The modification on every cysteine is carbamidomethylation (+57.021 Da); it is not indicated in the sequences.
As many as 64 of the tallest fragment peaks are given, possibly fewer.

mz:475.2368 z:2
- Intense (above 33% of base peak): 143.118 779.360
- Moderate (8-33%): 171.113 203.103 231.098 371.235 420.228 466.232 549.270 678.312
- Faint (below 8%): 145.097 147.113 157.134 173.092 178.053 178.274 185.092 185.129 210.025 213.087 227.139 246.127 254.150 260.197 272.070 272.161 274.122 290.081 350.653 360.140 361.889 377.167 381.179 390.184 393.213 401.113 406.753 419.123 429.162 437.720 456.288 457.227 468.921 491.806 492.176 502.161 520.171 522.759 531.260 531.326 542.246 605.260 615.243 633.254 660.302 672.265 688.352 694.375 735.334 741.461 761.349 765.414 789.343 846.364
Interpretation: GITEECLK
How sure: 99%
Molecular formula: C39H68N10O15S | Mass error: +0.4 ppm | Intensity explained: 79% | Bond coverage: 6 of 7 | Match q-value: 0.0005 | Species: Homo sapiens | Observed mass: 948.459 Da
Fragment ions:
| m/z | ion |
|---|---|
| 147.11 | y1 |
| 260.20 | y2 |
| 420.23 | y3 |
| 549.27 | y4 |
| 678.31 | y5 |
| 779.36 | y6 |
| 390.18 | y6^2 |
| 171.11 | b2 |
| 272.16 | b3 |
| 531.26 | y4-18 |
| 660.30 | y5-18 |
| 761.35 | y6-18 |
| 381.18 | y6-18^2 |
| 437.72 | y7-18^2 |
| 254.15 | b3-18 |
| 672.27 | b6-18 |
| 143.12 | a2 |
| 466.23 | precursor-18^2 |
| 203.10 | int(TE-28) |
| 213.09 | int(TE-18) |
| 231.10 | int(TE) |
| 246.13 | int(CL-28) |
| 272.07 | int(EC-18) |
| 274.12 | int(CL) |
| 290.08 | int(EC) |
| 360.14 | int(TEE) |
| 401.11 | int(EEC-18) |
| 419.12 | int(EEC) |
| 520.17 | int(TEEC) |

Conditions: Species in the dataset: Homo sapiens and Mus musculus. Experimental condition: genotype: JMJD5 wild type. Proteins were subjected to digestion with trypsin. Tandem mass spectra were obtained on Orbitrap Fusion Lumos by means of HCD fragmentation.